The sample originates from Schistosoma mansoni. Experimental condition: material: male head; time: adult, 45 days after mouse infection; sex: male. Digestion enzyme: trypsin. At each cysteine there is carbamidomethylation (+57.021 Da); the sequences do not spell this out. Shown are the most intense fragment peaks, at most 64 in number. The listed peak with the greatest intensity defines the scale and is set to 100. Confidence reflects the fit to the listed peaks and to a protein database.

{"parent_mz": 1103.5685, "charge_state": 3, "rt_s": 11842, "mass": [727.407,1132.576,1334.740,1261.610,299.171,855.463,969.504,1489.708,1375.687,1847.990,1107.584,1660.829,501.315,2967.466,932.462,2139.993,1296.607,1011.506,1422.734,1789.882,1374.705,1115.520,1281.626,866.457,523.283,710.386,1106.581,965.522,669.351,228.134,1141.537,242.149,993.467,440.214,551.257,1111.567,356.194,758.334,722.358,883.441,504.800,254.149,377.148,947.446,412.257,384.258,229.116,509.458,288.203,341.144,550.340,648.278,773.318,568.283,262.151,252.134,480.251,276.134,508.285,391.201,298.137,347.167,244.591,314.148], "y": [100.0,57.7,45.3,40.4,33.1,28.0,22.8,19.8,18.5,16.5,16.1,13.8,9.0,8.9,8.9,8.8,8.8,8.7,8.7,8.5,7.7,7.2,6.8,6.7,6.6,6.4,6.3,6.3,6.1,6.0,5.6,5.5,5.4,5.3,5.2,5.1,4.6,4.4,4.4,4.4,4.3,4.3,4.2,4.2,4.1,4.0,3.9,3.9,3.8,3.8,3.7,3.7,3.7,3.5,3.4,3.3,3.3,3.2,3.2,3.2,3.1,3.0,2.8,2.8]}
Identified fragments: 288.203 = y2; 501.315 = y4; 727.407 = y6; 855.463 = y7; 969.504 = y8; 1132.576 = y9; 1261.610 = y10; 1374.705 = y11; 1489.708 = y12; 2139.993 = y18; 299.171 = b3; 412.257 = b4; 710.386 = y6-NH3; 993.467 = y17-NH3(2+); 523.283 = b5-NH3; 384.258 = a4; 228.134 = int(NL); 229.116 = int(VE); 242.149 = int(LQ); 276.134 = int(FQ); 341.144 = int(PEN); 356.194 = int(NLQ); 440.214 = int(PENV)
What it could be:
  LANLQVAFQLAHDVEGIDLEYNQPENVLR 0.90
PTMs: none
Molecular formula: C147H230N40O47
Theoretical neutral mass: 3307.6837 Da
Explained intensity: 57%
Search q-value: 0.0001
Precursor neutral mass: 3307.684 Da
Order not shown by the fragments: L1-N3, Q5-A11, H12-I17, P24-E25, N26-V27, L28-R29